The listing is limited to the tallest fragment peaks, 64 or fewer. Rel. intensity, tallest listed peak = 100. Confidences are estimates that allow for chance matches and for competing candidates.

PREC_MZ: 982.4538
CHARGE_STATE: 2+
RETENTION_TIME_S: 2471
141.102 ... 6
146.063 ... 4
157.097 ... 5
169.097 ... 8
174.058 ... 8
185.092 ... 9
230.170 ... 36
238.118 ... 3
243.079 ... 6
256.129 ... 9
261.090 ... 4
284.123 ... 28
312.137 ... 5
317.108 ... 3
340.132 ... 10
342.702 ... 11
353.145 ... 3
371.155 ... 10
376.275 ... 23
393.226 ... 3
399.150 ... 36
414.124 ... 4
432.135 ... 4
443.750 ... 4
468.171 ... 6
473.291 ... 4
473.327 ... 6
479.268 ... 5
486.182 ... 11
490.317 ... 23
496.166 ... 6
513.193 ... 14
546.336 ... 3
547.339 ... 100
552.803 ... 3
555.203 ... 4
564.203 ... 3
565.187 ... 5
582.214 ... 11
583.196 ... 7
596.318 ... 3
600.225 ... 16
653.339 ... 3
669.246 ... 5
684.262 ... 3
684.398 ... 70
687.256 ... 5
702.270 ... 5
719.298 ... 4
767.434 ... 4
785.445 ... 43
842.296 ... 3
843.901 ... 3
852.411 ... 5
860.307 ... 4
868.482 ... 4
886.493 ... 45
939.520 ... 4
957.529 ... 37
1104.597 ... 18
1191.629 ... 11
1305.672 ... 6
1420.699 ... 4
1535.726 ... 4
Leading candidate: [Acetyl]-MSPADDNSFATTHGNK[TMT6plex]
Reliability: confident
Modifications: acetylation on the N-terminus and a TMT 6/10/11-plex tag on K16
Error: -0.7 ppm
Explained intensity: 84%
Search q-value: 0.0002
From protein: GH08457p (Dmel\CG9628, Q9VUF9)
Protein's organism: Drosophila melanogaster
Neutral mass: 1962.893 Da
Residues the ladder does not order: P3-A4
Peak identities:
141.102	internal-PA-CO
146.063	a1
157.097	internal-SP-CO
169.097	internal-PA
174.058	b1
185.092	internal-SP
230.170	tag ion
238.118	internal-SPA-H2O
243.079	b2-H2O
256.129	internal-SPA
261.090	b2
284.123	internal-PAD
317.108	internal-DNS
340.132	b3-H2O
371.155	internal-SPAD
376.275	y1
399.150	internal-PADD
432.135	internal-DDNS
473.291	y2-NH3
490.317	y2
513.193	internal-PADDN
547.339	y3
552.803	y8++
596.318	y9++
600.225	internal-PADDNS
653.339	y10++
684.398	y4
767.434	y5-H2O
785.445	y5
842.296	b8-H2O
843.901	y14-NH3++
852.411	y14++
860.307	b8
868.482	y6-H2O
886.493	y6
939.520	y7-H2O
957.529	y7
1104.597	y8
1191.629	y9
1305.672	y10
1420.699	y11
1535.726	y12

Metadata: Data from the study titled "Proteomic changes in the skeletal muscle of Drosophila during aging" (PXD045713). Sample organism: Drosophila melanogaster. Recorded for this sample: run type: fraction series; strain: w1118; material: thorax (skeletal muscle), male; mixed conditions: age 1 week and 8 weeks; fraction: 1. Digest: trypsin. Setup: Orbitrap Fusion, HCD.